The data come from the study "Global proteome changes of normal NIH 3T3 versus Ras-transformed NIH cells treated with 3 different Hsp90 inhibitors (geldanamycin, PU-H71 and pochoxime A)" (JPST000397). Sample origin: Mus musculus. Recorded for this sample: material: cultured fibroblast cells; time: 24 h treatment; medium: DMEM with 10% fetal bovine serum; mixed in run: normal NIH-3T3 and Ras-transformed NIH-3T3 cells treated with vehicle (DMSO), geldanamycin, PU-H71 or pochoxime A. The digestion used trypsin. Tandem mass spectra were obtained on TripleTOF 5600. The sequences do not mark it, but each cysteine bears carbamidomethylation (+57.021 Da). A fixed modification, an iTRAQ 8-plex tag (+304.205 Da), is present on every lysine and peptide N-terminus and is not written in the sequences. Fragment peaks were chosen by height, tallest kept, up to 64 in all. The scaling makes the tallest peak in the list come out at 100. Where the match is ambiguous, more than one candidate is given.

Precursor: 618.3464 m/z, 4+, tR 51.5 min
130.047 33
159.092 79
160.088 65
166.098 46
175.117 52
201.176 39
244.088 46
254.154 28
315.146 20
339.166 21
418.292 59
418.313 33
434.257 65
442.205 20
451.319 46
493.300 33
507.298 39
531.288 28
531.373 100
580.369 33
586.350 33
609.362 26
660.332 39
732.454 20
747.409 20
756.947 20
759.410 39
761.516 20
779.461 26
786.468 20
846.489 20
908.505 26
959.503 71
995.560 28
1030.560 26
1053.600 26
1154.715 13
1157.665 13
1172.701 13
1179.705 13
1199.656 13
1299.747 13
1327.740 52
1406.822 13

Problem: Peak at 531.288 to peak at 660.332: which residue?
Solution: The spacing comes out at 129.044. That corresponds to glutamate (E), residue mass 129.043.

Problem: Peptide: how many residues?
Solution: 18 residues in total.

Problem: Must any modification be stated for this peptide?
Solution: None.

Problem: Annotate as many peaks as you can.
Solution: y1 +R (175.117) | y4 +NIE (531.288) | y5 +E (660.332) | y6 +V (759.410) | y8 +SL (959.503) | y9 +A (1030.560) | b1 +E (434.257) | b6^2+ (507.298) | b8 +WQ (1327.740) | a8 (1299.747) | immonium W (159.092)

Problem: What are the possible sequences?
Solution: ENIRPVWQLASLVENIER
Assignment confidence: 0.99

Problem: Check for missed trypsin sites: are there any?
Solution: No.

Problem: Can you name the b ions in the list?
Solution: b1, b6 and b8.

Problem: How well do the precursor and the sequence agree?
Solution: The computed m/z is 618.3484; the error is therefore -3.3 ppm.